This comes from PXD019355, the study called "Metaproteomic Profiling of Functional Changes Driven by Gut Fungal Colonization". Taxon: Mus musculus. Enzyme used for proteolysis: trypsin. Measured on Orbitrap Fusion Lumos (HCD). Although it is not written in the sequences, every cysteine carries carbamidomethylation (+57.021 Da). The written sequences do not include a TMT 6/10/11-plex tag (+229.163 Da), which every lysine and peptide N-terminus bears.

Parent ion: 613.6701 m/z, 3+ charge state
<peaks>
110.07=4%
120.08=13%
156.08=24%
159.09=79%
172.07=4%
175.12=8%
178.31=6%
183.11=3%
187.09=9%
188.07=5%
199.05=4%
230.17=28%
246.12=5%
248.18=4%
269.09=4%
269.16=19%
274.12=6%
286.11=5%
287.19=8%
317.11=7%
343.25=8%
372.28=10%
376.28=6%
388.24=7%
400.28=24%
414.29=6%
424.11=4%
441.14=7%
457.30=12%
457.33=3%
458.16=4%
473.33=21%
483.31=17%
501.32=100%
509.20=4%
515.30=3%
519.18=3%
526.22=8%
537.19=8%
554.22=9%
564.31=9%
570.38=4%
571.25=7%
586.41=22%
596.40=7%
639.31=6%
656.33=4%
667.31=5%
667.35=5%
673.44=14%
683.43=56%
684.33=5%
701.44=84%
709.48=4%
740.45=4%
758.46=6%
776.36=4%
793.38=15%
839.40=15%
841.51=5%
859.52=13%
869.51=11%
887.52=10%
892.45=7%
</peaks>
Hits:
#1 GLTLSWIGDGNNILH: near certain
Modified residues: only the fixed ones
Error: -0.3 ppm
Matched intensity: 68%
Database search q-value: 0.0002
Organism: Mus musculus
Peptide ends: one end was not made by the enzyme
Labelled peaks: immonium H = 110.07, y1 = 156.08, immonium W = 159.09, int(GN) = 172.07, intact tag = 230.17, int(SW-CO) = 246.12, y2 = 269.16, int(SW) = 274.12, int(GNN) = 286.11, b1 = 287.19, a2 = 372.28, b2 = 400.28, a3 = 473.33, b3-H2O = 483.31, b3 = 501.32, b4-H2O = 596.40, y6 = 667.35, a5 = 673.44, b5-H2O = 683.43, b5 = 701.44, y8 = 839.40, a6 = 859.52, b6-H2O = 869.51, b6 = 887.52